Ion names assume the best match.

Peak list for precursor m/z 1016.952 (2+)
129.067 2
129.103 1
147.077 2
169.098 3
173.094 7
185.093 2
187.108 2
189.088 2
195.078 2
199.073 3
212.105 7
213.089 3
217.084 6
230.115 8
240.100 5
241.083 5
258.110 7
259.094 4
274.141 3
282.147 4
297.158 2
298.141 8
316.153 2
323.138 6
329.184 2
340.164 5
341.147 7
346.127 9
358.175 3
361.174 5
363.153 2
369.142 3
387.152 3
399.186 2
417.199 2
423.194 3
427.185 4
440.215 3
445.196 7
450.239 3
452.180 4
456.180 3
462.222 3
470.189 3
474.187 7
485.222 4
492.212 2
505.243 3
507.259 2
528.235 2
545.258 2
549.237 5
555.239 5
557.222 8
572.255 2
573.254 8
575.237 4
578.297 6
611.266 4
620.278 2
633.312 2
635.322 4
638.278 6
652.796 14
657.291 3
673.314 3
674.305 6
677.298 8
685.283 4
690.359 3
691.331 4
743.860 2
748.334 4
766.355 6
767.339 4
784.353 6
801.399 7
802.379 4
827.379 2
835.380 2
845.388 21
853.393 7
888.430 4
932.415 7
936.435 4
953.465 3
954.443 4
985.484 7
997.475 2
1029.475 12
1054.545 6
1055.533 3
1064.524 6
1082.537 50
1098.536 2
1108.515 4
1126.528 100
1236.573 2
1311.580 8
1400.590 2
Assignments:
y8+ 932.415
b2+ 259.094
b3+ 346.127
b5+ 474.187
b2-H2O+ 241.083
b5-H2O+ 456.180
Proposed sequence: EESGAAEWQLDQPSWSGR [90%]
PTMs: none
Molecular formula: C87H125N25O32
Theoretical neutral mass: 2031.8922 Da
Matched intensity: 6%
Bonds covered: 4 of 17
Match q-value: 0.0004
Protein: Isoform 4 of Adaptin ear-binding coat-associated protein 2 (NECAP2, Q9NVZ3-4)
Location: 2-19
Order taken from the database: G4-A5, A6-L10, D11-R18

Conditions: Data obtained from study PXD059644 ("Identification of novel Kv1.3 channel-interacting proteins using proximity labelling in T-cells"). organism=Homo sapiens. Conditions of this sample: strain: Jurkat clone E6-1; material: cells; medium: RPMI-1640 with 10% FBS. The proteins had been digested by trypsin. These spectra were measured on Q Exactive. Fragments with a clear isotope pattern were recalculated as singly charged ions.